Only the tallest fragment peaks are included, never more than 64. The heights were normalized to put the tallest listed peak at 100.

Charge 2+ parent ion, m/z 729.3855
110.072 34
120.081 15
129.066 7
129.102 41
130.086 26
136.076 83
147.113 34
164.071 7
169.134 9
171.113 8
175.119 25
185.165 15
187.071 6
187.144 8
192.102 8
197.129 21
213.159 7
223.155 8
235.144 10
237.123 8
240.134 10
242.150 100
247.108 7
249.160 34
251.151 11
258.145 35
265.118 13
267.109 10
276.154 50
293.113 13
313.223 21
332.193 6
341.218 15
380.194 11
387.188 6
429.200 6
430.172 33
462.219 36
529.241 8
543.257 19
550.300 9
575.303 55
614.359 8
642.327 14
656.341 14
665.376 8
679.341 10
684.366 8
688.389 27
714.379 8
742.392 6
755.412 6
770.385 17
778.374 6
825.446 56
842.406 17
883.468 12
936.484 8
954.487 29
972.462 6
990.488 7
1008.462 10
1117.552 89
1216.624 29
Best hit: AGLVYEHILGEEK
ID confidence: confident, 99%
PTMs: none
Molecular formula: C66H104N16O21
Monoisotopic mass: 1456.7562 Da
Cleavages seen: 10 of 12
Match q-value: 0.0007
Measured neutral mass: 1456.756 Da
Cleavage: one end was not made by the enzyme
Residues the ladder does not order: A1-G2, G10-E11
Assigned peaks: 110.072 = Imm-H, 129.066 = b2, 129.102 = y1-H2O, 130.086 = y1-NH3, 136.076 = Imm-Y, 147.113 = y1, 171.113 = internal-GL, 185.165 = internal-LV-CO, 187.071 = internal-GE, 213.159 = internal-LV, 223.155 = internal-HI-CO, 242.150 = b3, 251.151 = internal-HI, 258.145 = y2-H2O, 265.118 = internal-YE-CO, 267.109 = internal-EH, 276.154 = y2, 293.113 = internal-YE, 313.223 = a4, 341.218 = b4, 380.194 = internal-EHI, 387.188 = y3-H2O, 429.200 = internal-LGEE, 430.172 = internal-YEH, 462.219 = y4, 529.241 = internal-VYEH, 543.257 = internal-YEHI, 575.303 = y5, 688.389 = y6, 742.392 = a7, 770.385 = b7, 825.446 = y7, 883.468 = b8, 936.484 = y8-H2O, 954.487 = y8, 1117.552 = y9, 1216.624 = y10

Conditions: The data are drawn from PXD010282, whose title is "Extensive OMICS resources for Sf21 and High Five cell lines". Species in the dataset: Spodoptera frugiperda and Trichoplusia ni. Conditions of this sample: strain: Sf21; material: cells; extract: tryptic peptides, high pH reversed-phase prefractionated; method: MaxQuant Andromeda peak list, HCD FTMS. Protease for the digest: trypsin. Note that fragments of known charge are reported as if singly charged.